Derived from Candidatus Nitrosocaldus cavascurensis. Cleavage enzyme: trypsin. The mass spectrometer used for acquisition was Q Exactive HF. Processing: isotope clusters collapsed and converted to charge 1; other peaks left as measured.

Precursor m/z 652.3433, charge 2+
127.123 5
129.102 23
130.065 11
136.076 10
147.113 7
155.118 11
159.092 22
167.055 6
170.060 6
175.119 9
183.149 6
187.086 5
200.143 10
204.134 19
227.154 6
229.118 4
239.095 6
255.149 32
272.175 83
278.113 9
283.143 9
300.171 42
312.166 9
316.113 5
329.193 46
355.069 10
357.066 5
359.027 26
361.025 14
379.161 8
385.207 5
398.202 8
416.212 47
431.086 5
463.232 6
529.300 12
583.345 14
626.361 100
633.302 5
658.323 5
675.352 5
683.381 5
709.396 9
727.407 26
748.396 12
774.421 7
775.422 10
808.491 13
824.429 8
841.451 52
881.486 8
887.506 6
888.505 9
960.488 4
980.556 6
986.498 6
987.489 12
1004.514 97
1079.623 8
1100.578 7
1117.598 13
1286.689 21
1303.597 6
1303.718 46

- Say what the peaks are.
  y6 (626.361), y9 (1004.514), a2 (272.175), y8 (841.451), y3 (329.193), b2 (300.171), y7 (727.407), imm. W (159.092), y10 (1117.598), y9-NH3 (987.489), imm. Y (136.076), y7-H2O (709.396), internal YN (278.113), y3-NH3 (312.166), y1 (175.119), y8-NH3 (824.429), internal YNT (379.161), y10-NH3 (1100.578), b3 (463.232), y9-H2O (986.498)

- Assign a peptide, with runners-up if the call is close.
  #1 WLYNTPTVPGR	almost certain, 99%

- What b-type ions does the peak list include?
  b2 and b3.

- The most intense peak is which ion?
  At m/z 626.361: y6, corresponding to the last 6 residues (PTVPGR), charge 1+.

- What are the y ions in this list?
  y1, y3, y6, y7, y8, y9 and y10.

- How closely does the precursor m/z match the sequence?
  m/z (calc) = 652.3433; error = 0.0 ppm.